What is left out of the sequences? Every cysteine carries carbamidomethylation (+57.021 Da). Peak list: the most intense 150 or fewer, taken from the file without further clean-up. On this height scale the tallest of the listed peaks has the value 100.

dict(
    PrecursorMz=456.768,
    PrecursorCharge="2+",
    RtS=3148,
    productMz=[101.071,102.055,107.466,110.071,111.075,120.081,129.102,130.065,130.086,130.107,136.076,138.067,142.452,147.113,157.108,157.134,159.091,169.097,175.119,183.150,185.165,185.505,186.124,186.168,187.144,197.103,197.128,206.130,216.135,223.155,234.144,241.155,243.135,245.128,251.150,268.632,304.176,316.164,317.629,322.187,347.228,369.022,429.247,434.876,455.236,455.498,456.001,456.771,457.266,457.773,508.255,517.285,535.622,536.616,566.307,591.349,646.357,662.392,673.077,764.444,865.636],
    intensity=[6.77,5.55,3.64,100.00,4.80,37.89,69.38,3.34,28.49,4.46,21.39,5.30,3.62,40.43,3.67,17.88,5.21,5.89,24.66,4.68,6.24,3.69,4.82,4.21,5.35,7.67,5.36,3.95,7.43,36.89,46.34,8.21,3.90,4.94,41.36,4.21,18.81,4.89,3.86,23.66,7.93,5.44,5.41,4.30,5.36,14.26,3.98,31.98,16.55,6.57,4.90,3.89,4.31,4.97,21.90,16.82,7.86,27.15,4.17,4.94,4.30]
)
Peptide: HLAPFISK (confidence 99%)
Modifications: none | Chemical formula: C44H69N11O10 | Backbone bonds with an ion: 5 of 7 | Source protein: Integrator complex subunit 1 (Ints1, Q6P4S8) | Protein positions: 1956-1963 | Protein's organism: Mus musculus | Precursor neutral mass: 911.521 Da | Order not shown by the fragments: H1-L2, P4-F5
Interpreted peaks:
- 110.07: imm H
- 111.08: imm H iso1
- 120.08: imm F
- 129.10: y1-H2O
- 130.09: y1-NH3
- 130.11: y1-H2O iso1
- 147.11: y1
- 169.10: internal-AP
- 216.14: y2-H2O
- 223.16: a2
- 234.14: y2
- 245.13: internal-PF
- 251.15: b2
- 304.18: b3-H2O
- 316.16: internal-APF
- 322.19: b3
- 347.23: y3
- 429.25: internal-LAPF
- 456.77: precursor 2+
- 566.31: b5
- 591.35: y5
- 662.39: y6

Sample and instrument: This sample is of Mus musculus origin. For digestion, trypsin was used. Fragmentation was carried out by HCD, with Orbitrap Fusion Lumos as the instrument.